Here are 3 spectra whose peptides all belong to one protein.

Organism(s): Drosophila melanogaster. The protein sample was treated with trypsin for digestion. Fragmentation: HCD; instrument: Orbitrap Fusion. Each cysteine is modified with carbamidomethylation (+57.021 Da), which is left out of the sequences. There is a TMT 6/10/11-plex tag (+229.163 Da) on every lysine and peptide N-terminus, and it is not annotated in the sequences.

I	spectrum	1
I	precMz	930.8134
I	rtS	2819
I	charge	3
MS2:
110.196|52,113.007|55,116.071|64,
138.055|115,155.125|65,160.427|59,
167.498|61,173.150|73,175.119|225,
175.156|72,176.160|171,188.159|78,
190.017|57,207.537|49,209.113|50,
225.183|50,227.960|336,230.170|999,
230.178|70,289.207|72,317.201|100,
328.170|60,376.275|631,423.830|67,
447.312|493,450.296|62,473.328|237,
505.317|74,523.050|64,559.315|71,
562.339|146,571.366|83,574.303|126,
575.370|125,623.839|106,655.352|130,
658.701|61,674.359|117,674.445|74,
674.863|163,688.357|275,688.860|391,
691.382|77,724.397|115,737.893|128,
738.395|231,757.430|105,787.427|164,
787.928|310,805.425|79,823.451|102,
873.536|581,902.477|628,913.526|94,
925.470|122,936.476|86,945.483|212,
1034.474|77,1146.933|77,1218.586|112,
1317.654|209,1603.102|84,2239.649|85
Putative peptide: SQEGKEEEVVAEDPNEDAK
Confidence in the match: very strong, 99%
Peak labels:
* 230.17 = tag ion
* 289.21 = a1
* 317.20 = b1
* 376.28 = y1
* 447.31 = y2
* 559.32 = b6(2+)
* 562.34 = y3
* 574.30 = b3
* 623.84 = b7(2+)
* 674.36 = y4-17
* 688.36 = b8(2+)
* 688.86 = b8(2+) iso1
* 691.38 = y4
* 737.89 = b9(2+)
* 787.43 = b10(2+)
* 787.93 = b10(2+) iso1
* 805.43 = y5
* 902.48 = y6

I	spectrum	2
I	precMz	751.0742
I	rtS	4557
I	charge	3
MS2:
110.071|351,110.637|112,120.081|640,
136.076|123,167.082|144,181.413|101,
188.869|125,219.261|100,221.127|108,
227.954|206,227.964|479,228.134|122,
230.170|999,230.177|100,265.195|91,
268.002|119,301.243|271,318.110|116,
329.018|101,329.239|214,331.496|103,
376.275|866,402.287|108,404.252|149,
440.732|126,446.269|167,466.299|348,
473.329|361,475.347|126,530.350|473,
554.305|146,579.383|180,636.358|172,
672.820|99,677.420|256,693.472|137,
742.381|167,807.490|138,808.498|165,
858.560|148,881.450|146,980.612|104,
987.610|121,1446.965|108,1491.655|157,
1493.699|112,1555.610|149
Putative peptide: VHLLDTESFDSTFGPK
Confidence in the match: very strong, 99%
Peak labels:
* 110.07 = immonium H
* 120.08 = immonium F
* 230.17 = tag ion
* 301.24 = a1
* 329.24 = b1
* 376.28 = y1
* 404.25 = b5(2+)
* 466.30 = b2
* 473.33 = y2
* 530.35 = y3
* 579.38 = b3
* 677.42 = y4
* 807.49 = b5

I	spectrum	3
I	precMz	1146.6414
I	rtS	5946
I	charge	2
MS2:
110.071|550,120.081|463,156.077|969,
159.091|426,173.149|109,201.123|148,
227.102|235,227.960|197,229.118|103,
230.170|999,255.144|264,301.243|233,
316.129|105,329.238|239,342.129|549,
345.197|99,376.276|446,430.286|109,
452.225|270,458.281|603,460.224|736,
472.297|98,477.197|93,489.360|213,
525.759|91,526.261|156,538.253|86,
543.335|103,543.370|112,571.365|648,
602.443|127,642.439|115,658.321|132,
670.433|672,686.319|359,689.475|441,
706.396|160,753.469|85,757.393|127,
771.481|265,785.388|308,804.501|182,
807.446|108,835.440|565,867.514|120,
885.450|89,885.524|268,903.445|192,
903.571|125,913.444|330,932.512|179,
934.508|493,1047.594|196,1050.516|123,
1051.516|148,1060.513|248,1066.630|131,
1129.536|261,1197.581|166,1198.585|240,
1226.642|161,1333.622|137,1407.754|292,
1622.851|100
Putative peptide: VELVTNPEDYVDSLLK
Confidence in the match: very strong, 99%
Peak labels:
* 230.17 = tag ion
* 301.24 = a1
* 329.24 = b1
* 342.13 = PED internal
* 376.28 = y1
* 430.29 = a2
* 458.28 = b2
* 489.36 = y2
* 543.37 = a3
* 571.37 = b3
* 602.44 = y3
* 642.44 = a4
* 670.43 = b4
* 689.48 = y4
* 753.47 = b5-18
* 771.48 = b5
* 804.50 = y5
* 867.51 = b6-18
* 885.52 = b6
* 903.57 = y6
* 1066.63 = y7
* 1226.64 = b9
* 1407.75 = y10
* 1622.85 = y12

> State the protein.
Nucleolar GTP-binding protein 2 (Ns2, Q7JXU4).

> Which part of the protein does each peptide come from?
VHLLDTESFDSTFGPK (137-152), VELVTNPEDYVDSLLK (389-404), SQEGKEEEVVAEDPNEDAK (475-493).

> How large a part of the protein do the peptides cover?
The covered part amounts to 51 of 674 residues (8%).